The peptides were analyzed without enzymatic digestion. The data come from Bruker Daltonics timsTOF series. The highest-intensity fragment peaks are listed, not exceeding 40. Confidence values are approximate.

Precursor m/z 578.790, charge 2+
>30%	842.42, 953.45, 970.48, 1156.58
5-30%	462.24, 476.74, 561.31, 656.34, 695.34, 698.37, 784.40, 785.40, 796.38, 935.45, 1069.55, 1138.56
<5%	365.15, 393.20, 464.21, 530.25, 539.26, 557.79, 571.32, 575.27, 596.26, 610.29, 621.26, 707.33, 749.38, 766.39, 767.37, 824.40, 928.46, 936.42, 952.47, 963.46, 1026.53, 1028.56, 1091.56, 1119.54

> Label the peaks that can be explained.
m/z 462.24: y3
m/z 561.31: y4
m/z 698.37: y5
m/z 785.40: y6
m/z 393.20: y6²⁺
m/z 842.42: y7
m/z 970.48: y8
m/z 1069.55: y9
m/z 596.26: b6
m/z 695.34: b7
m/z 796.38: b8
m/z 952.47: b9
m/z 476.74: b9²⁺
m/z 767.37: y6-H2O
m/z 824.40: y7-H2O
m/z 953.45: y8-NH3
m/z 935.45: b9-NH3
m/z 1156.58: p

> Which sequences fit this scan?
* SVQGSHVTRW (confidence 99%)

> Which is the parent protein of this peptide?
SEC14-like protein 1 (SEC14L1, Q92503), residues 619 to 628.

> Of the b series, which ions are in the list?
b6, b7, b8 and b9.

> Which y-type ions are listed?
y3, y4, y5, y6, y7, y8 and y9.